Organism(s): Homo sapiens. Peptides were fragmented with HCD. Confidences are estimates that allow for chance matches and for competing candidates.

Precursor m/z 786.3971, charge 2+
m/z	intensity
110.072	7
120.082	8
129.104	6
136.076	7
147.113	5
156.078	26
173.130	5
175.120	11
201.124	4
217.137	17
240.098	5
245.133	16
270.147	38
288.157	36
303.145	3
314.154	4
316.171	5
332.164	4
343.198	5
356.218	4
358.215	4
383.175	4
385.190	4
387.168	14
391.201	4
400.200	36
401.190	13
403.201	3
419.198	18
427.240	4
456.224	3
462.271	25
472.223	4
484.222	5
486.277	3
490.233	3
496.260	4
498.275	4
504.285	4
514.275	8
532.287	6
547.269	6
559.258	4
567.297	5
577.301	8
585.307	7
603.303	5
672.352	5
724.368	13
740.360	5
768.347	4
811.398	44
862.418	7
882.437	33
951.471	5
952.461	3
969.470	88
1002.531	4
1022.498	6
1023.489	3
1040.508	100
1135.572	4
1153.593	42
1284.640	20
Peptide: SSIMLASASFDSTVR
How sure: near certain
Could also be: n/a
Elemental formula: C66H110N18O24S
Share of listed intensity explained: 75%
Taxon: Homo sapiens
Observed mass: 1570.780 Da
Residues whose order the peaks leave open: S1-I3, S12-V14
Fragment annotation:
120.082: immonium F
173.130: internal SI-CO
175.120: y1+
201.124: internal SI
217.137: internal IM-CO
245.133: internal IM
270.147: b3-H2O+
288.157: b3+
314.154: internal SIM-H2O
316.171: internal MLA
332.164: internal SIM
343.198: internal LASA
358.215: y3-NH3+
391.201: a4+
401.190: b4-H2O+
403.201: internal MLAS
419.198: b4+
462.271: y4+
504.285: a5+
514.275: b5-H2O+
532.287: b5+
577.301: y5+
585.307: b6-H2O+
724.368: y6+
811.398: y7+
882.437: y8+
969.470: y9+
1022.498: y10-H2O+
1023.489: y10-NH3+
1040.508: y10+
1135.572: y11-H2O+
1153.593: y11+
1284.640: y12+